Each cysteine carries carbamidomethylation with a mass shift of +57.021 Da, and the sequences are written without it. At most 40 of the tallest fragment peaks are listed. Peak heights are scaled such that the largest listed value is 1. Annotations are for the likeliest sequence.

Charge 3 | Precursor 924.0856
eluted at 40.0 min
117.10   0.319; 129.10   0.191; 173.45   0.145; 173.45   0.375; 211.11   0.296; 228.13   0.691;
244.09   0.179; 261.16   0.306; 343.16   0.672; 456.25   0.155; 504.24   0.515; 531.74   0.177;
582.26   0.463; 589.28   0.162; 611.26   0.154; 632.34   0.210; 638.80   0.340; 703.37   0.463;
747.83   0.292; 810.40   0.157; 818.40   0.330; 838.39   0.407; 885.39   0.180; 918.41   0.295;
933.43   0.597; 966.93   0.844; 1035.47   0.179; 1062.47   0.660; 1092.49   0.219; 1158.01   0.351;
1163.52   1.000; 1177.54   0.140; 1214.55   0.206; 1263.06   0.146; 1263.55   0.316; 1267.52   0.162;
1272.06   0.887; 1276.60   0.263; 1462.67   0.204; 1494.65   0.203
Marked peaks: y3 +GGK = 261.16; y5 +NE = 504.24; y6 +K = 632.34; y7 +A = 703.37; y8 +D = 818.40; y9 +D = 933.43; y10 +E = 1062.47; y10^2 = 531.74; y11 +T = 1163.52; y11^2 = 582.26; y12 +L = 1276.60; y12^2 = 638.80; y14 +GE = 1462.67; y17^2 +QNM = 918.41; y18^2 +P = 966.93; y19^2 +H = 1035.47; y20^2 +N = 1092.49; y21^2 +M = 1158.01; y22^2 +L = 1214.55; y23^2 +D = 1272.06; b2 +VQ = 228.13; b3 +D = 343.16; b4 +L = 456.25; b7 +MNH = 838.39; b10 +PQN = 1177.54; b10^2 = 589.28; b13 +MGE = 1494.65; b13^2 = 747.83; y1-H2O = 129.10; y23-H2O^2 = 1263.06; y23-NH3^2 = 1263.55; b2-NH3 = 211.11; int. QD = 244.09
Interpretation: VQDLMNHPQNMGELTEDDAKNEGGK
Conf.: 99%
Molecular formula: C112H180N34O44S2 | Calculated mass: 2769.2334 Da | Precursor mass error: +0.6 ppm | Source protein: Nitrogen fixation protein NifU (SMUL_2994, A0AA86E0P9) | Location: 19-43 | Residues the ladder does not order: V1-Q2, Q9-N10, G12-E13, N21-E22, G23-K25

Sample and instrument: The study covers Sulfurospirillum multivorans and Sulfurospirillum cavolei NBRC 109482. Proteomics of Sulfurospirillum multivorans and Sulfurospirillum cavolei to study fermentative hydrogen production. Cells were grown on pyruvate alone (fermentation) or pyruvate with fumarate as electron acceptor (respiration), and their proteomes were compared to identify the hydrogenase and enzymes involved in fermentation. Conditions of this sample: material: cells; extract: crude extract, short SDS gel cleanup. Proteins were digested with trypsin. The instrument was Orbitrap Fusion, and the fragmentation method was HCD.